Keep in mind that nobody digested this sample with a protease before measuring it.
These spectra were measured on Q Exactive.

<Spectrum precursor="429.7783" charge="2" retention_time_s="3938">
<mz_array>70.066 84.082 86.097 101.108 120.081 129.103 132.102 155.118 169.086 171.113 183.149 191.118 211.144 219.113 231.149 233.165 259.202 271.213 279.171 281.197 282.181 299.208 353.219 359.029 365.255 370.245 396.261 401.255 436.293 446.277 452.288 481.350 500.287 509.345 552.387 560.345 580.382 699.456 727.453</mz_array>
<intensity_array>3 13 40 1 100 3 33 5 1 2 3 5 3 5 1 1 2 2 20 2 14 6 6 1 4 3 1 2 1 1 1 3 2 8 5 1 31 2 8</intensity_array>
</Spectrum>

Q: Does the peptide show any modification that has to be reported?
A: No, there is none to report.

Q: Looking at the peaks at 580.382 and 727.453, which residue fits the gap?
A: Here the gap is 147.071, a match for phenylalanine (F) with its residue mass of 147.068.

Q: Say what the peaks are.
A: Imm-P 70.066 | Imm-K-NH3 84.082 | Imm-L/I 86.097 | a1 101.108 | Imm-F 120.081 | y1 132.102 | internal-VA 171.113 | internal-AF-CO 191.118 | b2-NH3 211.144 | internal-AF 219.113 | a3 271.213 | y2 279.171 | b3-H2O 281.197 | b3-NH3 282.181 | b3 299.208 | internal-APIA 353.219 | b4 396.261 | a5 481.350 | b5 509.345 | a6 552.387 | y5 560.345 | b6 580.382 | a7 699.456 | b7 727.453

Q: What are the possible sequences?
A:
  KVAPIAFL [very strong, 99%]